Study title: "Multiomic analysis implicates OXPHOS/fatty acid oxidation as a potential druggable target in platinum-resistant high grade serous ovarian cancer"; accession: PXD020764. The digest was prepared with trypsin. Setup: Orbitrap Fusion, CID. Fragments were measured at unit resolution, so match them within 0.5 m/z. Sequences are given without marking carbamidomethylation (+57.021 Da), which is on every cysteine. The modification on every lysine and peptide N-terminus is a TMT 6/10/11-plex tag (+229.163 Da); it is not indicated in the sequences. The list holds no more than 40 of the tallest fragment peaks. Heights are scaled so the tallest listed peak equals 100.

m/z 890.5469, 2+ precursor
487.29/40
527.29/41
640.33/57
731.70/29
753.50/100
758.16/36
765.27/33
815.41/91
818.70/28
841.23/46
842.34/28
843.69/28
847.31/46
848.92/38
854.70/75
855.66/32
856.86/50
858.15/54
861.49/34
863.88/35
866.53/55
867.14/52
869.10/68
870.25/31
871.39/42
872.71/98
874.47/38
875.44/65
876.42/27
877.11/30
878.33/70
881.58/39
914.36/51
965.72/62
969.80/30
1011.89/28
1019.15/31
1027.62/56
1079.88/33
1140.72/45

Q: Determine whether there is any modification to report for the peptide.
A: Modifications to report: none.

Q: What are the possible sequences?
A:
  ALLLLLVGGVDQSPR | high

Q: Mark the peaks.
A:
487.29	y4+
527.29	b3+
640.33	b4+
731.70	y14-H2O++
753.50	b5+
758.16	y7+
815.41	y8+
866.53	b6+
881.58	precursor-H2O++
914.36	y9+
965.72	b7+
1027.62	y10+
1079.88	b9+
1140.72	y11+

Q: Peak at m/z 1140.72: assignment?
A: The ion at m/z 1140.72 is y11+, corresponding to the last 11 residues (LLVGGVDQSPR), charge 1+.

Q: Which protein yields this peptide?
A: DNA replication licensing factor MCM7 (MCM7, P33993), residues 353 to 367.

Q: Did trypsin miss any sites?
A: None present.